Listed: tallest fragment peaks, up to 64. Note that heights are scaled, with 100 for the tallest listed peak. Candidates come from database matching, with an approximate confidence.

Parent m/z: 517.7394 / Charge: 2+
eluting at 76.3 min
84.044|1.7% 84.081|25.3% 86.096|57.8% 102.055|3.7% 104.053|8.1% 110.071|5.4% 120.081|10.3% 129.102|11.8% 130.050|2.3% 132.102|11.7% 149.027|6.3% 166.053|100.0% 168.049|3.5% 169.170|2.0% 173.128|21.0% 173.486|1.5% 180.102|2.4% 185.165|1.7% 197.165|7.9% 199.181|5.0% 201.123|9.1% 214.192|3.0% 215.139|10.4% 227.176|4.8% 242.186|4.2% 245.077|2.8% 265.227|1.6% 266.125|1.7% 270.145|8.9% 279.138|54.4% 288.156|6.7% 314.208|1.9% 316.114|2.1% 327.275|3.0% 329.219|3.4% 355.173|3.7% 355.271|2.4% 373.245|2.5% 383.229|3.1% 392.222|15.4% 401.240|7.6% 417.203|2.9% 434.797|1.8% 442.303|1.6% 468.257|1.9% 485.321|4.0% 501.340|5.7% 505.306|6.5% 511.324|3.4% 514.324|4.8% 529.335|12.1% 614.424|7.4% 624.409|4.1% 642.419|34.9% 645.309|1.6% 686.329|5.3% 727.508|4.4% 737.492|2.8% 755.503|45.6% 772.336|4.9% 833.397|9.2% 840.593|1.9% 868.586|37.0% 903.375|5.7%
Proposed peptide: VLDEADEML, long shot
Neutral mass: 1033.464 Da
Interpreted peaks: 86.096 (imm. L/I) | 132.102 (y1) | 104.053 (imm. M) | 903.375 (b8) | 772.336 (b7) | 102.055 (imm. E) | 84.044 (imm. E-H2O) | 185.165 (a2)
Apparently also in the isolation window: KLSSLIILM[Oxidation], 2+, precursor 517.32. Ions: 166.053 (y1) | 242.186 (b2) | 279.138 (y2) | 329.219 (b3) | 392.222 (y3) | 505.306 (y4) | 529.335 (b5) | 642.419 (b6) | 755.503 (b7) | 868.586 (b8)

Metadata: The analysed material came from Homo sapiens. Sample conditions: run type: fraction series; strain: SK-N-MC expressing HLA-A*02:01; material: cells; health: Ewing sarcoma; treatment: interferon gamma; dose: 100 IU/mL; time: 24 h; extract: HLA class I peptides (bb7.2 immunoprecipitation); fraction: 10. The samples were not digested with a protease. Instrument: Orbitrap Fusion, HCD.